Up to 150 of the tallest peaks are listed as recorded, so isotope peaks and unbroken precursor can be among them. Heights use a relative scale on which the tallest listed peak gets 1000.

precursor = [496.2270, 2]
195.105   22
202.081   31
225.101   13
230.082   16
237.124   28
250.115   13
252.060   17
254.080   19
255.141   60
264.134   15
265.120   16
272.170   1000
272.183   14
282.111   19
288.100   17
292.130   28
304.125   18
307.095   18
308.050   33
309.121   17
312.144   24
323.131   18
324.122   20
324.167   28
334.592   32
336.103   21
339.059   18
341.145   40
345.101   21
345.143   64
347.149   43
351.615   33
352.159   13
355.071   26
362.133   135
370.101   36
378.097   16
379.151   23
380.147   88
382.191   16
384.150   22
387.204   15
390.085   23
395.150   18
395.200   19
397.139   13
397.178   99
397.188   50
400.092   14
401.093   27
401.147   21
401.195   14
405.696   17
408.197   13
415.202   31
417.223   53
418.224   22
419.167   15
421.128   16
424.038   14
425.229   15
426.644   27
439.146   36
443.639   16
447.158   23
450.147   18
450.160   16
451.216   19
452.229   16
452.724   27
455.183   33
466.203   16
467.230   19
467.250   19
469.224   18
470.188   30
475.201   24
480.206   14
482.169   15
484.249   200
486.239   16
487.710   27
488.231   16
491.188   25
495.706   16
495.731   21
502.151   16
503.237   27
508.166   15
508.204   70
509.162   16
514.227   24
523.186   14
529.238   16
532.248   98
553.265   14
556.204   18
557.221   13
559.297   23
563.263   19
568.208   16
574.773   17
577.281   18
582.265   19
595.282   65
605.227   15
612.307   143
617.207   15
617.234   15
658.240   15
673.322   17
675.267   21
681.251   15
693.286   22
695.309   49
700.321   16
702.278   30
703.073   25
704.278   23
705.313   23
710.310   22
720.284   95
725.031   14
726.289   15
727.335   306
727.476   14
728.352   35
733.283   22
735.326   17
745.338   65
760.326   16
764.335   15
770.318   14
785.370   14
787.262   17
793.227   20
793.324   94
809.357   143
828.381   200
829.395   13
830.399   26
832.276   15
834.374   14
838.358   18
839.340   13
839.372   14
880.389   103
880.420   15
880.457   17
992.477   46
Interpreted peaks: 272.170 = y2 +PR; 387.204 = y3 +D; 484.249 = y4 +P; 612.307 = y5 +Q; 727.335 = y6 +D; 828.381 = y7 +T; 265.120 = b2 +YT; 380.147 = b3 +D; 508.204 = b4 +Q; 720.284 = b6 +PD; 255.141 = y2-17; 467.230 = y4-17; 595.282 = y5-17; 710.310 = y6-17; 405.696 = y7-18^2; 362.133 = b3-18; 702.278 = b6-18; 237.124 = a2; 480.206 = a4; 487.710 = precursor-17^2; 341.145 = internal-DQP
Match: YTDQPDPR, probability 99%
Modified residues: none | Molecular formula: C42H62N12O16 | Bond coverage: 6 of 7 | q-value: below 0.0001 | Precursor neutral mass: 990.439 Da

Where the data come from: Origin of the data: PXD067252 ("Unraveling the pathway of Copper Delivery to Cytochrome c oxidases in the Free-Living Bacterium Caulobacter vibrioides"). This one is from Caulobacter vibrioides NA1000. Experimental condition: strain: NA1000; material: whole cells. Protease: trypsin. The peptides were measured on timsTOF Pro.